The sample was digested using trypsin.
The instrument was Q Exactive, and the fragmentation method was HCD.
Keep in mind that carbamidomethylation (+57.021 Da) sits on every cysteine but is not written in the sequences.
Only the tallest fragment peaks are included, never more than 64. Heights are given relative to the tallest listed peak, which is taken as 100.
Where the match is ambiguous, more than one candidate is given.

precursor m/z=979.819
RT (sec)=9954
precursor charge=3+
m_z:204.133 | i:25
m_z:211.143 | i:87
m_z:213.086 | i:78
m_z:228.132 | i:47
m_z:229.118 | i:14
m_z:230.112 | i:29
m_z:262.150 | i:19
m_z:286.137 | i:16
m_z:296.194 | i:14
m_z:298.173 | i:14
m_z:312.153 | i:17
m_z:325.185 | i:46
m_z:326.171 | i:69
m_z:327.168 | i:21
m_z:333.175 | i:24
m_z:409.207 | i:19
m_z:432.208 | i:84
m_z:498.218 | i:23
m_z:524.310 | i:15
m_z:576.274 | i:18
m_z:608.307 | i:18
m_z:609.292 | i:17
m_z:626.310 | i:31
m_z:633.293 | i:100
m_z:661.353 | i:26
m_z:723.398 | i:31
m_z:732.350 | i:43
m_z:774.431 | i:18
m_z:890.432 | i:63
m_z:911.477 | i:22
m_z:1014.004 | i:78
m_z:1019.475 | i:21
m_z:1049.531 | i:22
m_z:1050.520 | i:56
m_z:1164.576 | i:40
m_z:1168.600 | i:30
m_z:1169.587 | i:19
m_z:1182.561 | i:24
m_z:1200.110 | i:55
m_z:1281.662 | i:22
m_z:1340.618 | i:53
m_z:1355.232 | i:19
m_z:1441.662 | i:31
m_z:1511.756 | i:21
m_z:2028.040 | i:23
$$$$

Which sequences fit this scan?
GDIPDLTQAPSSLMETLEQHLNTLEGK
Assignment confidence: almost certain

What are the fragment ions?
204.133,y2
333.175,y3
661.353,y6
774.431,y7
911.477,y8
1168.600,y10
1281.662,y11
1511.756,y13
1014.004,y18++
1049.531,y19++
286.137,b3
498.218,b5
1182.561,b12
576.274,y10-NH3++
326.171,int(DIP)
626.310,int(PDLTQA)

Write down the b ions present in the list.
b3, b5 and b12.